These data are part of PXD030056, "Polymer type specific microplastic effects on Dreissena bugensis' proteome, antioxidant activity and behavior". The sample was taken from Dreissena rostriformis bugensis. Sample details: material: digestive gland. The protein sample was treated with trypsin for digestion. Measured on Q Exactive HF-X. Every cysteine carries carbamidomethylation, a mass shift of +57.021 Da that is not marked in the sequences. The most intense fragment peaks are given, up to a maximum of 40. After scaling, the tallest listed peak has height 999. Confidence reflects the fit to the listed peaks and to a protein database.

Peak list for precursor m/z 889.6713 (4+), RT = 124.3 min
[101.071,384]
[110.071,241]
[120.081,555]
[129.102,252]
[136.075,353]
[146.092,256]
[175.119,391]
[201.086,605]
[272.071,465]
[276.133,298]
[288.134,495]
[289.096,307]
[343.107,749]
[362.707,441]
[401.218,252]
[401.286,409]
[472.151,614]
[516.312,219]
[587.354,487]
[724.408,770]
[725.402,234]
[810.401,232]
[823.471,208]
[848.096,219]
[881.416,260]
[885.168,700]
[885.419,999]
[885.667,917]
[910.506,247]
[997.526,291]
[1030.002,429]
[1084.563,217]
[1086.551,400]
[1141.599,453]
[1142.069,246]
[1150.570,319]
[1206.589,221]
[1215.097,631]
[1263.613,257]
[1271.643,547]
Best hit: QCAEYSFQIEQLSDRLEESTGSSSVHADLIR
Estimated confidence: 99%
Close rivals: none
Calculated mass: 3554.6584 Da
Intensity explained: 88%
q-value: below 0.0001
Order not fixed by the main ion series: Q1-C2, A3-Q8, S13-T20
Peak labels:
175.119,y(1)
401.286,y(3)
516.312,y(4)
587.354,y(5)
724.408,y(6)
362.707,y(6)²⁺
823.471,y(7)
910.506,y(8)
997.526,y(9)
1084.563,y(10)
1141.599,y(11)
1030.002,y(19)²⁺
1086.551,y(20)²⁺
1150.570,y(21)²⁺
1215.097,y(22)²⁺
810.401,y(22)³⁺
1271.643,y(23)²⁺
848.096,y(23)³⁺
289.096,b(2)
1142.069,y(21)-NH3²⁺
1206.589,y(22)-NH3²⁺
272.071,b(2)-NH3
343.107,b(3)-NH3
472.151,b(4)-NH3
101.071,a(1)
885.168,precursor-H2O⁴⁺
885.419,precursor-NH3⁴⁺
201.086,AE internal
276.133,FQ internal
110.071,immonium H
120.081,immonium F
136.075,immonium Y
885.667,precursor-NH3⁴⁺ isotope